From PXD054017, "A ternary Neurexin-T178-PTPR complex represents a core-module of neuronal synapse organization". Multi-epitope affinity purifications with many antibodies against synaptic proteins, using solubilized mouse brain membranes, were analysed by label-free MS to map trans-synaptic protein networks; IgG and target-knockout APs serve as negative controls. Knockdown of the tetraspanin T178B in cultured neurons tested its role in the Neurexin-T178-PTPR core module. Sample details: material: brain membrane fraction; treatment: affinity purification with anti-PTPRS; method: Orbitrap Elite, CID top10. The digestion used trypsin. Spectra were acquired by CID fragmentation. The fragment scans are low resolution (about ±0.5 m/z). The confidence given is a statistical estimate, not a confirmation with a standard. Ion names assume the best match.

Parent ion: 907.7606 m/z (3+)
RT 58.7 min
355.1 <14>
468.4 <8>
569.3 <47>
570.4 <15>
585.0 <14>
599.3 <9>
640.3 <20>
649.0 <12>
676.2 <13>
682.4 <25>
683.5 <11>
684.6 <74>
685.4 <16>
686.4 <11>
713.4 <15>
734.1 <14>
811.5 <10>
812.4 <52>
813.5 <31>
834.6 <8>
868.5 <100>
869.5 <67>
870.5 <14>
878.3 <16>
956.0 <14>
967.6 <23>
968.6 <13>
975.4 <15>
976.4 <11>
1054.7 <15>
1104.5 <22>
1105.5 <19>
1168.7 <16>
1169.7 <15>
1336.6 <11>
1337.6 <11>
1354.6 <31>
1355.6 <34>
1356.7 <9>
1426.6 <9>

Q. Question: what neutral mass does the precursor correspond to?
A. Computed: 2720.260 Da. Method: (m/z − 1.00728) × 3.

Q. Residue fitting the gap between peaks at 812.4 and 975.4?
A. The gap equals 163.0 and corresponds to tyrosine (Y), which has a residue mass of 163.1.

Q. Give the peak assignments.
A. 468.4 y4; 569.3 y5 +T; 682.4 y6 +I; 811.5 y7 +E; 868.5 y8 +G; 967.6 y9 +V; 1054.7 y10 +S; 1168.7 y11 +N; 585.0 y11(2+); 649.0 y12(2+) +Q; 684.6 y13(2+) +A; 734.1 y14(2+) +V; 599.3 b5; 812.4 b7 +NV; 975.4 b8 +Y; 1104.5 b9 +E; 1354.6 b11 +C[Trioxidation]V; 834.6 b14(2+) +AQN; 878.3 b15(2+) +S; 1336.6 b11-H2O; 355.1 y3 or b3; 713.4 b6 or b12(2+); 570.4 y5 13C; 683.5 y6 13C; 813.5 b7 13C; 869.5 y8 13C; 968.6 y9 13C; 976.4 b8 13C; 1105.5 b9 13C; 1169.7 y11 13C

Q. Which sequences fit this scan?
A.
1. TPRDENVYEC[Trioxidation]VAQNSVGEITIHAK | 0.90

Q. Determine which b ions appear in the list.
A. b5, b7, b8, b9, b11, b14 and b15.

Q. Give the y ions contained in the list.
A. y4, y5, y6, y7, y8, y9, y10, y11, y12, y13 and y14.

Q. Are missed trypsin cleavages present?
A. 1: after R3.